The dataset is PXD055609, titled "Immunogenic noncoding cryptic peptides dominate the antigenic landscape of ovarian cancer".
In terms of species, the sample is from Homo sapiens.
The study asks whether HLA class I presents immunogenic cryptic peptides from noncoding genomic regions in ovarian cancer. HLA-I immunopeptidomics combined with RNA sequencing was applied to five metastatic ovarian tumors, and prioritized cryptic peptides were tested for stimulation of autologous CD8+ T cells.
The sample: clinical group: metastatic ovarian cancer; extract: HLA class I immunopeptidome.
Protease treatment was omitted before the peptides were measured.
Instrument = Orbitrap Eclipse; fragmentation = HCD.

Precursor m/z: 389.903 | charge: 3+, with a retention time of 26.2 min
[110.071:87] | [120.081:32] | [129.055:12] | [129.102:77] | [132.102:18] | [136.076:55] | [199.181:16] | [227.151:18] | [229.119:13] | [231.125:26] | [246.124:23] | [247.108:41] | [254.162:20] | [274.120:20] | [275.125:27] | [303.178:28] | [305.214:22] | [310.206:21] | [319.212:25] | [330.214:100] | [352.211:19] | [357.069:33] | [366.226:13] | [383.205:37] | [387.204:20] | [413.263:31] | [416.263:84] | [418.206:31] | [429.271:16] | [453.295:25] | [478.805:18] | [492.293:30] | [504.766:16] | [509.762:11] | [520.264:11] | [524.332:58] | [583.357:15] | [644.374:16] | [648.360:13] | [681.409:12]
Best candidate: APRAKLDGARL (90%)
Elemental formula: C50H90N18O14; Share of listed intensity explained: 20%; Backbone bonds with an ion: 5 of 10; Protein: Protein AHNAK2 (AHNAK2, Q8IVF2); Precursor neutral mass: 1166.687 Da; Residues whose order the peaks leave open: P2-K5, G8-R10
Marked peaks: [(132.102, "y1"), (416.263, "y4"), (644.374, "y6"), (366.226, "y10^3"), (524.332, "b5"), (319.212, "b6^2"), (310.206, "b6-18^2")]